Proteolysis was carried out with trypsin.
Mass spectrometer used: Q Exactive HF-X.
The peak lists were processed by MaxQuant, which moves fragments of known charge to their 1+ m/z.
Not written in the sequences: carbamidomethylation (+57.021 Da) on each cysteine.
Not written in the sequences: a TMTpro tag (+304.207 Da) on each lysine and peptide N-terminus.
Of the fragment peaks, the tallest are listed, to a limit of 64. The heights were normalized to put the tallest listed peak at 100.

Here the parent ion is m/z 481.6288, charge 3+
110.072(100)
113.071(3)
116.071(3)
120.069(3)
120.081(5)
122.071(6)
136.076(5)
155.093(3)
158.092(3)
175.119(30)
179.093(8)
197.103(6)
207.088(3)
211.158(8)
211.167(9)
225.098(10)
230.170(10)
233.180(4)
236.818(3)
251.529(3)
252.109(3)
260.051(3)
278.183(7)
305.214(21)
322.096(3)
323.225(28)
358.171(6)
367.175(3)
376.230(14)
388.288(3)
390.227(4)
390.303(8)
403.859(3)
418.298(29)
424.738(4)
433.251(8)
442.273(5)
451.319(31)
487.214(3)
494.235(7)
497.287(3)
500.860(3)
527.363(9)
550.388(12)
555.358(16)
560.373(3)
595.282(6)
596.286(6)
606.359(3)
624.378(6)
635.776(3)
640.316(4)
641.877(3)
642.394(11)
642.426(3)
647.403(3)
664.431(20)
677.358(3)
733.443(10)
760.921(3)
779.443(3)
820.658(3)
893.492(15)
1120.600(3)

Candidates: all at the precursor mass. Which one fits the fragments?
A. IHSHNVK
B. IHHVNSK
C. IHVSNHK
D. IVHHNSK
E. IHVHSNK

Result: A, IHSHNVK. The number of matched b and y ions is 10 for A, 5 for B, 4 for C, 2 for D and 4 for E.

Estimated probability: 0.99
Peak identities:
- imm H, 110.072
- internal-HS-CO, 197.103
- internal-HS-H2O, 207.088
- internal-HS, 225.098
- internal-HN, 252.109
- b2++, 278.183
- tag ion, 305.214
- b4++, 390.227
- a1, 390.303
- b1, 418.298
- y1, 451.319
- a2, 527.363
- y2, 550.388
- b2, 555.358
- b3-H2O, 624.378
- b3, 642.394
- y3-NH3, 647.403
- y3, 664.431
- b4, 779.443
- b5, 893.492